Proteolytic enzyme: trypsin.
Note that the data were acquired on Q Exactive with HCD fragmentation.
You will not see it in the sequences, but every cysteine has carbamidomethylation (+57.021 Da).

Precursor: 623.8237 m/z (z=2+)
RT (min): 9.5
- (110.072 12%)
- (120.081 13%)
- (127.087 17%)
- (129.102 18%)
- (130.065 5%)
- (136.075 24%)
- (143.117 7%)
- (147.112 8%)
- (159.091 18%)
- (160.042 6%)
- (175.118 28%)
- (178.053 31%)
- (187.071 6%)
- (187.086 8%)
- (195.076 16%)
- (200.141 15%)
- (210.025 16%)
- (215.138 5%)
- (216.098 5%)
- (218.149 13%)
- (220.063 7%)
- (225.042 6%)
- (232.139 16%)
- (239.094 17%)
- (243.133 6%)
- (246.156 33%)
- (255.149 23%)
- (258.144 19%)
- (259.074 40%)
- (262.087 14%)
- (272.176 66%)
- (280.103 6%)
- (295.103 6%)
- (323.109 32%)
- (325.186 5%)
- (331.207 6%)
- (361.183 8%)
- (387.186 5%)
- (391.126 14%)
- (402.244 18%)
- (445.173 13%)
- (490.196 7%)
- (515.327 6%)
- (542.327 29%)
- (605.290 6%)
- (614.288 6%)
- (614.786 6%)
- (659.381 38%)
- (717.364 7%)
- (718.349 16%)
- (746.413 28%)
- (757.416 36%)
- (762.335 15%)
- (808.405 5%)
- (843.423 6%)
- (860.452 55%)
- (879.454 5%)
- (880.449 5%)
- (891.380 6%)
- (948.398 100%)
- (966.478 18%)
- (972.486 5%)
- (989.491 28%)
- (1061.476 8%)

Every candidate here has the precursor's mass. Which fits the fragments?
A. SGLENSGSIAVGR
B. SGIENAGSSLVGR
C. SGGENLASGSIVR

Option A, SGLENSGSIAVGR.

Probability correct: 0.99
What each peak is:
y9 860.452
y7 659.381
y1 175.118
y8 746.413
y10 989.491
b3 258.144
y4 402.244
y2 232.139
y3 331.207
y9-NH3 843.423
y5 515.327
b4 387.186